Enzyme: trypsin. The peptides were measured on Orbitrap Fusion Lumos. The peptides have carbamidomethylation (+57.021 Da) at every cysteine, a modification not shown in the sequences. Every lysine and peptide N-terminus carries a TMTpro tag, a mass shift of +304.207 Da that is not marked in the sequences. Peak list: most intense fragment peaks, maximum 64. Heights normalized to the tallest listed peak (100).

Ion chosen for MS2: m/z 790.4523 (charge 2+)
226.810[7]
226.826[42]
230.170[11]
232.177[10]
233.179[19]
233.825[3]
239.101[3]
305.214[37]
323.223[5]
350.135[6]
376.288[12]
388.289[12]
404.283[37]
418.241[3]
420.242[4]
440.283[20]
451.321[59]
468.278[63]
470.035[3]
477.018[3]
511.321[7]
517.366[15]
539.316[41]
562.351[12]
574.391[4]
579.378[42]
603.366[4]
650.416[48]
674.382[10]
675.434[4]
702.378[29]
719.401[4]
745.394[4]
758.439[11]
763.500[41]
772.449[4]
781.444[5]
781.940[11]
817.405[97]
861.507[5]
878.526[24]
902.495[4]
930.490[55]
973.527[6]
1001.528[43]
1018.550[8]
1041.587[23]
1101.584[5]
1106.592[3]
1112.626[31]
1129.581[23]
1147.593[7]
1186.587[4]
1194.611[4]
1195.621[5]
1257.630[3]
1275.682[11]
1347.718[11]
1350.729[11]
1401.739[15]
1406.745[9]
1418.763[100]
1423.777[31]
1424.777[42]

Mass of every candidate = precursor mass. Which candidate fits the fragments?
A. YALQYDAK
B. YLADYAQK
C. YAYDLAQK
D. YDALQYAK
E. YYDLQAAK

Pick C, YAYDLAQK.

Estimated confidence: 0.99
Annotated peaks: b(4) (817.41) | b(1) (468.28) | y(1) (451.32) | b(5) (930.49) | y(3) (650.42) | b(6) (1001.53) | y(2) (579.38) | y(4) (763.50) | b(2) (539.32) | tag ion (305.21) | y(7) (1112.63) | b(3) (702.38) | y(5) (878.53) | b(7) (1129.58) | y(6) (1041.59) | a(1) (440.28) | y(2)-NH3 (562.35) | parent-NH3 2+ (781.94) | a(3) (674.38) | a(2) (511.32) | int. AYD (350.14) | a(6) (973.53) | parent-H2O 2+ (781.44) | a(7) (1101.58) | y(5)-NH3 (861.51) | a(5) (902.50)